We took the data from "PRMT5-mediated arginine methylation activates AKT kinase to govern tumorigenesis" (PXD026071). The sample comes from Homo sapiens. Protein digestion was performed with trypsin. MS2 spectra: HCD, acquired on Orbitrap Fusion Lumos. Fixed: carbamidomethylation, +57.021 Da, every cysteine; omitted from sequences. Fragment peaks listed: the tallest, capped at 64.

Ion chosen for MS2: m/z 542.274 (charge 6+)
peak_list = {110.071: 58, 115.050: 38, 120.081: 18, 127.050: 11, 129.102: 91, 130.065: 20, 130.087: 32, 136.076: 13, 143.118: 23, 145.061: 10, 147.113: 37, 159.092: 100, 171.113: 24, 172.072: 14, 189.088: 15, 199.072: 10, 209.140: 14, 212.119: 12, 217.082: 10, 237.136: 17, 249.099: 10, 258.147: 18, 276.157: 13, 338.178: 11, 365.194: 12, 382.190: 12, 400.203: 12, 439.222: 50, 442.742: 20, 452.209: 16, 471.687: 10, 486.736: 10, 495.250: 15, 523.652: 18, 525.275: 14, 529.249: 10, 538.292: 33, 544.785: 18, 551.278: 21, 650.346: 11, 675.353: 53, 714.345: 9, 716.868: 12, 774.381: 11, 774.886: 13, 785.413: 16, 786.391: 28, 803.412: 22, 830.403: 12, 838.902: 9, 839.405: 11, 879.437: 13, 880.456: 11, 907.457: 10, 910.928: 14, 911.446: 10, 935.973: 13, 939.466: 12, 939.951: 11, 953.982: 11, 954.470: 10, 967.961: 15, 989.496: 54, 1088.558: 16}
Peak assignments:
147.113	y1 +K
276.157	y2 +E
439.222	y3 +Y
538.292	y4 +V
675.353	y5 +H
338.178	y5(2+)
803.412	y6 +Q
989.496	y7 +W
495.250	y7(2+)
1088.558	y8 +V
544.785	y8(2+)
171.113	b2 +LG
129.102	y1-H2O
130.087	y1-NH3
258.147	y2-H2O
786.391	y6-NH3
486.736	y7-NH3(2+)
143.118	a2
115.050	internal GG
127.050	internal GS-H2O
145.061	internal GS
172.072	internal GGG
189.088	internal SE-CO
199.072	internal SE-H2O
209.140	internal HV-CO
217.082	internal SE
237.136	internal HV
365.194	internal QHV
400.203	internal HVY
452.209	internal WQH
529.249	internal HVYE
551.278	internal VWQH
110.071	imm H
120.081	imm F
136.076	imm Y
159.092	imm W
Call: LGGGSEDAKEIM(+15.99)QHRFFAGIVWQHVYEK
Est. probability: 90%
Other candidates: nothing close
Modified residues: oxidation on M12 | Theoretical neutral mass: 3247.5873 Da | Explained intensity: 73% | Source protein: RAC-alpha serine/threonine-protein kinase (AKT1, P31749) | Location: 392-419 | Observed mass: 3247.600 Da | Order not shown by the fragments: L1-G2, G3-I20